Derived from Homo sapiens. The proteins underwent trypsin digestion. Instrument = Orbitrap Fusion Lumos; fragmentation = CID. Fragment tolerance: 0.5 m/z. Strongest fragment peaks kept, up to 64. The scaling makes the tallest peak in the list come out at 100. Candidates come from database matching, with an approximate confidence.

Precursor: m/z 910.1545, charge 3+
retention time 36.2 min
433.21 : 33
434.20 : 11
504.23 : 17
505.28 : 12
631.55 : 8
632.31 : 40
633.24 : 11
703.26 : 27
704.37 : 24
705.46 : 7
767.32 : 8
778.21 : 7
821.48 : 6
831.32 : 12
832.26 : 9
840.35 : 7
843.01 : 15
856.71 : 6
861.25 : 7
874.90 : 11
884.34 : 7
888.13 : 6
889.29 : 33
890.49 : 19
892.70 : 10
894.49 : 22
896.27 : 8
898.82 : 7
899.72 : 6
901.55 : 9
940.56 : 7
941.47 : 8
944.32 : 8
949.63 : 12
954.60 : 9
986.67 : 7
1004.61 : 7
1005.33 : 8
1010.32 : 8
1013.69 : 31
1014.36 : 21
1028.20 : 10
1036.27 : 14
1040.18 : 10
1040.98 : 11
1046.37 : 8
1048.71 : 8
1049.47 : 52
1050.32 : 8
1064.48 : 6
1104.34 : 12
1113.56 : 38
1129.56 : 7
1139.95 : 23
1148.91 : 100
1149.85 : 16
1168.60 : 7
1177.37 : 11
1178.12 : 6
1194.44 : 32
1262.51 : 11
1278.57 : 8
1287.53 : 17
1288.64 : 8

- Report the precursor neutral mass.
  2727.442 Da = 3 × (m/z − 1.00728).

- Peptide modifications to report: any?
  Yes, the peptide has a TMT 6/10/11-plex tag on K10 and a TMT 6/10/11-plex tag on K20.

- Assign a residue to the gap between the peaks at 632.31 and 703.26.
  The difference is 70.95, which corresponds to alanine (A), residue mass 71.04.

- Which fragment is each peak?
  433.21,y2 +GK(+229.16)
504.23,y3 +A
632.31,y4 +Q
703.26,y5 +A
831.32,y6 +Q
944.32,y7 +L
954.60,y13 2+
1036.27,y14 2+ +Y
892.70,b13 2+
949.63,b14 2+ +L
1013.69,b15 2+ +Q
1049.47,b16 2+ +A
1148.91,b18 2+ +QA
1177.37,b19 2+ +G
940.56,b14-H2O 2+
1004.61,b15-H2O 2+
1040.18,b16-H2O 2+
434.20,y2 13C
633.24,y4 13C

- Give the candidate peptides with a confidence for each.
  AEAEAWYQTK(+229.16)FETLQAQAGK(+229.16) (prob. 99%)